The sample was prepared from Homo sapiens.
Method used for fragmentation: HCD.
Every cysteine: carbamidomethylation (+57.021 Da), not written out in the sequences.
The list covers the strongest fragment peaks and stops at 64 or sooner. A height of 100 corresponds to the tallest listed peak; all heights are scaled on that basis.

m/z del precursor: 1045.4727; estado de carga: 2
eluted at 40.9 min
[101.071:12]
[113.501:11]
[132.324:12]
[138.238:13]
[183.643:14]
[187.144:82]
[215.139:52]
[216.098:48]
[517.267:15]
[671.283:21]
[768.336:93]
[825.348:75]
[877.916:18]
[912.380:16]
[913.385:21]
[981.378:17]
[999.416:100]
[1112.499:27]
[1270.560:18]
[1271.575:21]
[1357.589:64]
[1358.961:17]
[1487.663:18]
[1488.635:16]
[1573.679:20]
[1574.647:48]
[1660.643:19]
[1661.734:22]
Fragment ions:
| m/z | ion |
|---|---|
| 671.28 | y6 |
| 768.34 | y7 +P |
| 825.35 | y8 +G |
| 912.38 | y9 +S |
| 999.42 | y10 +S |
| 1112.50 | y11 +L |
| 1270.56 | y13 +GT |
| 1357.59 | y14 +S |
| 1573.68 | y16 +SE |
| 215.14 | b2 +TL |
| 517.27 | b5 +SQS |
| 187.14 | a2 |
| 216.10 | internal SQ |
| 101.07 | imm(Q) |
Best match: TLSQSSESGTLSSGPPGHTME (very strong)
Chemical formula: C84H136N24O36S
Calculated mass: 2088.9270 Da
Precursor error: +1.9 ppm
Share of listed intensity explained: 71%
Bond coverage: 10 of 20
Protein match: Protein NDRG2 (NDRG2, Q9UN36)
Measured neutral mass: 2088.931 Da